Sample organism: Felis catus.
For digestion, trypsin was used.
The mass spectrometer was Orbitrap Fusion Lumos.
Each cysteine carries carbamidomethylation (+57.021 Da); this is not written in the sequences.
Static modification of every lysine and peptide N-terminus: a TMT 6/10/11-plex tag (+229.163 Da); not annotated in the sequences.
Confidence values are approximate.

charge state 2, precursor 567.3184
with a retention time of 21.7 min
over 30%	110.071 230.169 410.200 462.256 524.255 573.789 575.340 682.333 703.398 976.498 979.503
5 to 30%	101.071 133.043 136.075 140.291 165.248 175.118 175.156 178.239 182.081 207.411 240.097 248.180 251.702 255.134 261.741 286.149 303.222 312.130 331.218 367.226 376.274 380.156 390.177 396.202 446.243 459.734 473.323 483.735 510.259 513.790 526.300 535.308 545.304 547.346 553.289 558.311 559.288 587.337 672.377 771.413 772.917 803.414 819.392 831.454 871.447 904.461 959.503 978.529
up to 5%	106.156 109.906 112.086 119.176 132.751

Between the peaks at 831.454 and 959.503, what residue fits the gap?
The match is glutamine (Q): gap 128.049, residue mass 128.059.

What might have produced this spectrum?
TMIQQQR (prob. 98%)

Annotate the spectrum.
101.071 [Q immonium], 112.086 [R-NH3 immonium], 175.118 [y1], 230.169 [intact tag], 286.149 [y2-NH3], 303.222 [a1], 331.218 [b1], 462.256 [b2], 547.346 [a3], 558.311 [p-H2O++], 559.288 [y4], 575.340 [b3], 672.377 [y5], 703.398 [b4], 803.414 [y6], 831.454 [b5], 959.503 [b6]

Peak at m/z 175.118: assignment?
Peak at m/z 175.118, assigned y1: the last residue (R), charge 1+.

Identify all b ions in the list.
b1, b2, b3, b4, b5 and b6.

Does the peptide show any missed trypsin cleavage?
Missed sites: 0.

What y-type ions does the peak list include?
y1, y4, y5 and y6.